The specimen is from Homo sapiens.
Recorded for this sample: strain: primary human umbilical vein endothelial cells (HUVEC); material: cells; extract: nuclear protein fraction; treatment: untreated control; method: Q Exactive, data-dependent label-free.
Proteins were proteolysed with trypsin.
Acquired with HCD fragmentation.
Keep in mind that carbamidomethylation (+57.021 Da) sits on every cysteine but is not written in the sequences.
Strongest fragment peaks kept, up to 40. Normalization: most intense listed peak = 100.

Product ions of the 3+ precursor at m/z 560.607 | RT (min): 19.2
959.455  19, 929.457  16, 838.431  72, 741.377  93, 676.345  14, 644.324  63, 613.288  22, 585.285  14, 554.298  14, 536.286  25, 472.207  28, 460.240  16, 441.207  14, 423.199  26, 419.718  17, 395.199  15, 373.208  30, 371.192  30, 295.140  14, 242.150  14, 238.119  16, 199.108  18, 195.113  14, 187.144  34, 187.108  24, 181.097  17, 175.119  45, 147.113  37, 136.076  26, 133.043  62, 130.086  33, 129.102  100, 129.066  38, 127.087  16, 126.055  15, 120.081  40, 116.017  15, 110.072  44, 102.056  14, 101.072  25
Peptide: AGGGPTLQCPPPSSPEK
ID confidence: 99%
Lower-ranked matches: n/a
Modifications: only the fixed ones
Chemical formula: C71H114N20O25S
Monoisotopic mass: 1678.7985 Da
Share of listed intensity explained: 67%
Backbone bonds with an ion: 9 of 16
Neutral mass: 1678.799 Da
Order taken from the database: A1-G2, G3-T6, Q8-C9, P12-S13, P15-E16
Fragment annotation: a2 = 101.07, immonium E = 102.06, b2 = 129.07, y1-H2O = 129.10, y1-NH3 = 130.09, immonium C(cam) = 133.04, y1 = 147.11, int. PT-H2O = 181.10, y3(2+) = 187.11, int. PP = 195.11, int. PT = 199.11, int. LQ = 242.15, y7(2+) = 371.19, y3 = 373.21, y8(2+) = 419.72, b6-H2O = 423.20, b6 = 441.21, y4 = 460.24, b7-H2O = 536.29, b7 = 554.30, y6 = 644.32, y7 = 741.38, y8 = 838.43